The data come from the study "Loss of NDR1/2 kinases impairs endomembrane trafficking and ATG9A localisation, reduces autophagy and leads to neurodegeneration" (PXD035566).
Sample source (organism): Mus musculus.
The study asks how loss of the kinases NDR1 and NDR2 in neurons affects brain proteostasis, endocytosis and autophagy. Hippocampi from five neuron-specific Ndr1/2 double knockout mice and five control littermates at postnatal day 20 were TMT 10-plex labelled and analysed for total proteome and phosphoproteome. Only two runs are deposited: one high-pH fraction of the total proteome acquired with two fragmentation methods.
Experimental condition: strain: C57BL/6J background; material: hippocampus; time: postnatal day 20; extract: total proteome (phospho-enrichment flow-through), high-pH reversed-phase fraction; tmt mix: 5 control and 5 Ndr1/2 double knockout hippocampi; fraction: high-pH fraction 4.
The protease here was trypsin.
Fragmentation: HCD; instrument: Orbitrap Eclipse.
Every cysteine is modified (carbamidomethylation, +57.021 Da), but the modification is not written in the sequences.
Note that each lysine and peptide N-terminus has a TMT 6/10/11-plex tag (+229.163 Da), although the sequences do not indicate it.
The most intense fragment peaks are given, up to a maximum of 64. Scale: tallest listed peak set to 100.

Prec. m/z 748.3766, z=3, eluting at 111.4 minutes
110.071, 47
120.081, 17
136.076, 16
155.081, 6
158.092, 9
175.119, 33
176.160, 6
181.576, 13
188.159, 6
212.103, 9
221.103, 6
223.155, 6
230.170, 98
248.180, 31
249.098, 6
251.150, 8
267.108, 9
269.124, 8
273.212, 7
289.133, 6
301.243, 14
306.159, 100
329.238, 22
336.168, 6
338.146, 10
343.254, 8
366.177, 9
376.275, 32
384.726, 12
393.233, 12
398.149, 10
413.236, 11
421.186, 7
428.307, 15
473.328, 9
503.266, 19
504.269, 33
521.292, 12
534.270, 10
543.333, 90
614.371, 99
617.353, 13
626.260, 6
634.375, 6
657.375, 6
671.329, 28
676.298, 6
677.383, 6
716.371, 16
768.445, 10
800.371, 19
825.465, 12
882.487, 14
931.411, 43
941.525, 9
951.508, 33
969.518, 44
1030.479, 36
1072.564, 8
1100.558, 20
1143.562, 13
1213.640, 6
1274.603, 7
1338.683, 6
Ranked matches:
1. VVDAPGGGSMLVMEHLDMR (prob. 0.99)
Mods: only the fixed ones
Molecular formula: C92[13C]4H160N25[15N]O29S3
Matched intensity: 74%
Bond coverage: 17 of 18
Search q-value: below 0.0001
Protein match: Ketosamine-3-kinase (Fn3krp, Q8K274)
Location: 76-94
Taxon: Mus musculus
Measured neutral mass: 2242.108 Da
Residues whose order the peaks leave open: P5-G6
Annotated peaks:
y(2) 306.159
b(4) 614.371
whole tag 230.170
b(3) 543.333
imm. H 110.071
b(9) 969.518
y(7) 931.411
y(8) 1030.479
y(1) 175.119
b(9)-H2O 951.508
y(5) 671.329
b(1) 329.238
b(10) 1100.558
y(6) 800.371
b(2) 428.307
b(8) 882.487
a(1) 301.243
y(9) 1143.562
b(7) 825.465
b(6) 768.445
y(4) 534.270
int(MEH) 398.149
int(HLD) 366.177
a(9) 941.525
int(EH) 267.108
int(PGG) 212.103
y(1)-NH3 158.092
int(HL) 251.150
int(PGGG) 269.124
a(10) 1072.564
y(10) 1274.603
y(3) 421.186
y(5)++ 336.168
y(2)-NH3 289.133
int(PG) 155.081
int(HL-CO) 223.155
b(11) 1213.640
int(EH-H2O) 249.098